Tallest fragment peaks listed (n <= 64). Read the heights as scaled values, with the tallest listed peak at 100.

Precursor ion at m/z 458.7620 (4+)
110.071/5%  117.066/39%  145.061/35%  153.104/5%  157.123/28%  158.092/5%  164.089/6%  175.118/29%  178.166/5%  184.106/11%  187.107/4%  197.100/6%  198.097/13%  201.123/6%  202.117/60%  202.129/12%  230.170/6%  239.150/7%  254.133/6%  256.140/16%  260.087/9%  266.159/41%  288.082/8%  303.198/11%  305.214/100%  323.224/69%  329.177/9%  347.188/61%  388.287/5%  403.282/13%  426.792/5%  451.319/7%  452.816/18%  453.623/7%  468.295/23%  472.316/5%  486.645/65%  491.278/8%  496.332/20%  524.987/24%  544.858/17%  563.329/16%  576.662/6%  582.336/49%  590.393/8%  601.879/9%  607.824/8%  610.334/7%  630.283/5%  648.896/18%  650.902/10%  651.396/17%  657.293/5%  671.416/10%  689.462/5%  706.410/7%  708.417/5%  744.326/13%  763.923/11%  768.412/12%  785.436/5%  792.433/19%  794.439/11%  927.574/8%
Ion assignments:
a(2) 117.066
b(2) 145.061
y(1)-NH3 158.092
y(1) 175.118
b(3) 260.087
internal GDD 288.082
whole tag 305.214
y(4)++ 403.282
y(5)++ 452.816
y(9)+++ 453.623
y(10)+++ 486.645
y(6)++ 496.332
y(11)+++ 524.987
y(7)++ 544.858
y(12)+++ 563.329
y(13)+++ 582.336
y(2)-NH3 590.393
y(8)++ 601.879
b(6) 630.283
y(9)-NH3++ 671.416
y(3)-NH3 689.462
b(7) 744.326
Suggested sequence: SGDDVRNPSVVVK(+304.21)R
Posterior probability: 99%
Modifications: a TMTpro tag on K13
Mass error: -2.6 ppm
Matched intensity: 46%
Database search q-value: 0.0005
Protein: Collagen alpha-3(VI) chain (COL6A3, P12111)
Location: 1144-1157
Organism: Homo sapiens

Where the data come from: This sample is of Homo sapiens origin. Digestion protease: trypsin. MS/MS on Orbitrap Exploris 480, fragmentation by HCD.